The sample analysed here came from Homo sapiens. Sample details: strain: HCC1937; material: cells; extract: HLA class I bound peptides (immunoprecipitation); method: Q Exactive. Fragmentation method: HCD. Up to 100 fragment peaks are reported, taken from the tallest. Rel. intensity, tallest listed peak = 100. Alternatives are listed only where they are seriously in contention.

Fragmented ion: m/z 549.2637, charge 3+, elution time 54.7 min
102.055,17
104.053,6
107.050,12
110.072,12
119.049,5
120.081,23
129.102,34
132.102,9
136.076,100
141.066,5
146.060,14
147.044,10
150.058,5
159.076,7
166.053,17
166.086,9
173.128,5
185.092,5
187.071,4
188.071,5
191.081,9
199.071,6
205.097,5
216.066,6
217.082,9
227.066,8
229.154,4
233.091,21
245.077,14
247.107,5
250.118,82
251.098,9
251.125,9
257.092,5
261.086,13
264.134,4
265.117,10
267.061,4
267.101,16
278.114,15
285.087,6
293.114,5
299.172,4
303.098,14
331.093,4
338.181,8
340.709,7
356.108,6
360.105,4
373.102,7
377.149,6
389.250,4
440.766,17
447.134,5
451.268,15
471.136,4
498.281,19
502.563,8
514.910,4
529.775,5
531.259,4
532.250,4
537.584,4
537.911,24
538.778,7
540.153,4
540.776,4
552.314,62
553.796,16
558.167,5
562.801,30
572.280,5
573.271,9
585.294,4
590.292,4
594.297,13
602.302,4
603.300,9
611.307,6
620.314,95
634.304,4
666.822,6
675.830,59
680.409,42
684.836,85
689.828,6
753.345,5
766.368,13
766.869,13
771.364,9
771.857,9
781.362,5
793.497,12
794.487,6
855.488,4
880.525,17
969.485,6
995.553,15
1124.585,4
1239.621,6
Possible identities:
1. NYEDEDSLKTLRY (confidence 99%)
Mods: none; Chemical formula: C71H108N18O27; Mass error: +3.7 ppm; Share of listed intensity explained: 61%; Bonds covered: 11 of 12
Annotation: 102.055 is immonium E | 136.076 is immonium Y | 217.082 is internal-ED-CO | 227.066 is internal-ED-H2O | 245.077 is internal-ED | 250.118 is a2 | 261.086 is b2-NH3 | 265.117 is internal-YE-CO | 278.114 is b2 | 293.114 is internal-YE | 338.181 is y2 | 340.709 is y5++ | 360.105 is internal-DED | 440.766 is y7++ | 447.134 is internal-DEDS | 451.268 is y3 | 498.281 is y8++ | 552.314 is y4 | 553.796 is y9-H2O++ | 562.801 is y9++ | 611.307 is y10-H2O++ | 620.314 is y10++ | 675.830 is y11-H2O++ | 680.409 is y5 | 684.836 is y11++ | 766.368 is y12++ | 766.869 is y12++ isotope | 793.497 is y6 | 880.525 is y7 | 995.553 is y8 | 1124.585 is y9 | 1239.621 is y10